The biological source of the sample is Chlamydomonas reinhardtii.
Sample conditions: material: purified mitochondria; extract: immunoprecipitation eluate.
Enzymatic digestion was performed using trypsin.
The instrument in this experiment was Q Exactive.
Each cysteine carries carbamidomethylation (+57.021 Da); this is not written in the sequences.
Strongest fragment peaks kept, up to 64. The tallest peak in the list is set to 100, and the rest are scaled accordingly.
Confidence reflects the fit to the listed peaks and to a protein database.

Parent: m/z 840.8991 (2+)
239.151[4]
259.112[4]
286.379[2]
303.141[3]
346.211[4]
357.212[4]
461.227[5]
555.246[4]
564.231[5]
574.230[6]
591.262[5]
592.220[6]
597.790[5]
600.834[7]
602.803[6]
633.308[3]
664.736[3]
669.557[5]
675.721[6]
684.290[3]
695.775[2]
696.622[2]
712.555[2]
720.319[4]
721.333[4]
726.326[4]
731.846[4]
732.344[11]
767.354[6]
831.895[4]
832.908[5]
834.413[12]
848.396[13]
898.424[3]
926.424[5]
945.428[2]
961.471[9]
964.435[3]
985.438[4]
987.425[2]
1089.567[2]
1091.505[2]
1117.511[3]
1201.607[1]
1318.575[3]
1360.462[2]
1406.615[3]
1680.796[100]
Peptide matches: {"FAEDEKLEQMNAQK": "99%"}
Modified residues: none; Formula: C71H113N19O26S; Calculated mass: 1679.7825 Da; Mass error: +0.7 ppm; Share of listed intensity explained: 21%; Bond coverage: 7 of 13; Protein match: Meiosis-specific nuclear structural protein 1 (CHLRE_17g737100v5, A0A2K3CRG7); Species: Chlamydomonas reinhardtii; Observed mass: 1679.784 Da; Residues whose order the peaks leave open: E3-E5, E8-N11, Q13-K14
Assignments:
* 346.211 = y3
* 848.396 = y7
* 961.471 = y8
* 1089.567 = y9
* 731.846 = y12^2
* 767.354 = y13^2
* 592.220 = b5
* 720.319 = b6
* 1406.615 = b12
* 1201.607 = y10-NH3
* 945.428 = b8-NH3
* 1318.575 = b11-NH3
* 564.231 = a5
* 831.895 = precursor-H2O^2